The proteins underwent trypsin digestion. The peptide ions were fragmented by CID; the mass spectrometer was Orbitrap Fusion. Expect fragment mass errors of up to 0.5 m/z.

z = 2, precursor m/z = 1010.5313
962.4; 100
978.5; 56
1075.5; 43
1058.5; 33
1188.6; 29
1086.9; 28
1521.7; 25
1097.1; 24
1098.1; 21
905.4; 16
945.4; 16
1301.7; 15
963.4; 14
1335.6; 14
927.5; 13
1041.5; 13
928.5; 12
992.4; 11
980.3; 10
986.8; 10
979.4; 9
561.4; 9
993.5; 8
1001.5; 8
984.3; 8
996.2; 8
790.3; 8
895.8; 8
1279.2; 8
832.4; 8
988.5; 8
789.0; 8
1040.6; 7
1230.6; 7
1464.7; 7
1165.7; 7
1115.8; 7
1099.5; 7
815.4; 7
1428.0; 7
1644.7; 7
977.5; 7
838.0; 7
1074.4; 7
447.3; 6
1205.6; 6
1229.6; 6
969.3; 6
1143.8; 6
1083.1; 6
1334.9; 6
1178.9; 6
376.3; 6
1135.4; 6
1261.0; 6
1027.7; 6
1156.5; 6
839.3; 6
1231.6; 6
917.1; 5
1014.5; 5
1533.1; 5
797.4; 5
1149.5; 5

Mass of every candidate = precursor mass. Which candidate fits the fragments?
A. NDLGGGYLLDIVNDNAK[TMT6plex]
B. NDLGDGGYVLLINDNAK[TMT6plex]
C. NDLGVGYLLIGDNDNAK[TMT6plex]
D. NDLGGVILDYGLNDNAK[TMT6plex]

Selected: C, NDLGVGYLLIGDNDNAK[TMT6plex]. Match counts for b and y ions: 8 for A, 8 for B, 19 for C and 9 for D.

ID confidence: near certain
Interpreted peaks:
mz,ion
376.3,y1
447.3,y2
561.4,y3
790.3,y5
815.4,b8-NH3
832.4,b8
905.4,y6
927.5,b9-H2O
945.4,b9
962.4,y7
963.4,y7 M+1
1001.5,prec-H2O++
1040.6,b10-H2O
1041.5,b10-NH3
1058.5,b10
1075.5,y8
1188.6,y9
1230.6,b12
1231.6,b12 M+1
1301.7,y10
1464.7,y11
1521.7,y12
1644.7,b16